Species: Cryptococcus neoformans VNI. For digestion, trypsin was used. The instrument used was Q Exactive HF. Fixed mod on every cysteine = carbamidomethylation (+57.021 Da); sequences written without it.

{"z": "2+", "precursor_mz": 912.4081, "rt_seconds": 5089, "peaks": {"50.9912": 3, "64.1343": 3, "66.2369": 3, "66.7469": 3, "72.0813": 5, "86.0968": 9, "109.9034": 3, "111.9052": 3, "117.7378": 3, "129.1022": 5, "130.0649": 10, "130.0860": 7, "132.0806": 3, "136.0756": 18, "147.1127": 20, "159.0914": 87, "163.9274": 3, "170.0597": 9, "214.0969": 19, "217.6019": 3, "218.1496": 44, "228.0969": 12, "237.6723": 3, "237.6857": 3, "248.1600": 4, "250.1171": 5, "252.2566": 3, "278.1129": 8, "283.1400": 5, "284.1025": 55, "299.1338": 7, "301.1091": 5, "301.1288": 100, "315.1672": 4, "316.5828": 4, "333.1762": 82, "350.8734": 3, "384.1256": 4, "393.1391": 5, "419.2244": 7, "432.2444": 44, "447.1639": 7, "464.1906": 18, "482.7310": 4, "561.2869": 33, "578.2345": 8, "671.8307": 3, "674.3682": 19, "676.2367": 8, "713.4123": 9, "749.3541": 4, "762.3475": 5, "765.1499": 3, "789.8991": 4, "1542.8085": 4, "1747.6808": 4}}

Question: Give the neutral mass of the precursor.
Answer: Subtract 1.00728 from the m/z and multiply the result by 2: 1822.802 Da.

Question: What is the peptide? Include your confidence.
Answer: WNYNDQDDVLEVDAK (secure, 99%)

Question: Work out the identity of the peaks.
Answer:
* 72.0813 = Imm-V
* 86.0968 = Imm-L/I
* 129.1022 = y1-H2O
* 130.0860 = y1-NH3
* 136.0756 = Imm-Y
* 147.1127 = y1
* 159.0914 = Imm-W
* 218.1496 = y2
* 250.1171 = int NY-CO
* 278.1129 = int NY
* 284.1025 = b2-NH3
* 301.1288 = b2
* 315.1672 = y3-H2O
* 333.1762 = y3
* 393.1391 = int YND
* 432.2444 = y4
* 447.1639 = b3-NH3
* 464.1906 = b3
* 561.2869 = y5
* 578.2345 = b4
* 674.3682 = y6
* 676.2367 = b5-NH3
* 762.3475 = y13^2+

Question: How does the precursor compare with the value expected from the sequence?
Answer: Theory gives m/z 912.4078; the error is then +0.4 ppm.

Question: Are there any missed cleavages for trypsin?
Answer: Count: 0.